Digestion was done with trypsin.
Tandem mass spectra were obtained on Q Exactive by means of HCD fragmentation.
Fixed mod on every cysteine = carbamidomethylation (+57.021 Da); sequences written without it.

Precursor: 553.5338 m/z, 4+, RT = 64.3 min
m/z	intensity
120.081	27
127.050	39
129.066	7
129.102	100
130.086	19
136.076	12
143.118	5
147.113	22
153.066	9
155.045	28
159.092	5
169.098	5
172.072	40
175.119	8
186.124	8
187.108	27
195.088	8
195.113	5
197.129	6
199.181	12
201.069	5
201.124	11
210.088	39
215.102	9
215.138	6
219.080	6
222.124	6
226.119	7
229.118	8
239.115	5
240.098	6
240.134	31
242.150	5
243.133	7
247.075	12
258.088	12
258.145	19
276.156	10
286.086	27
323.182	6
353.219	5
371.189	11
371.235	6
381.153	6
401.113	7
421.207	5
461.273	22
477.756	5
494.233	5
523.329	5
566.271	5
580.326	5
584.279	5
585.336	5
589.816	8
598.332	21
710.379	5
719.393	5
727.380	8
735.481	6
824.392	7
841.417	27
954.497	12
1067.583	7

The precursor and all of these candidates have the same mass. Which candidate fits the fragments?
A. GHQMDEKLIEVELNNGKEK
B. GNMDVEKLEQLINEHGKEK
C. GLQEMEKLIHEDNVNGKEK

Answer: B

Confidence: near certain
Ion assignments: {"y1-H2O": 129.102, "b2": 172.072, "b2-NH3": 155.045, "y7": 841.417, "b3-NH3": 286.086, "y1": 147.113, "y4": 461.273, "y5": 598.332, "y1-NH3": 130.086, "y2-H2O": 258.145, "y8": 954.497, "y2": 276.156, "y10-NH3++": 589.816, "y6": 727.380, "y7-NH3": 824.392, "b4-NH3": 401.113, "y9": 1067.583, "y6+++": 243.133, "internal-HGK": 323.182, "internal-NEH": 381.153, "y12++": 719.393, "y5-H2O": 580.326, "internal-INEH": 494.233, "y7++": 421.207, "y12-H2O++": 710.379, "y8++": 477.756, "b15+++": 584.279}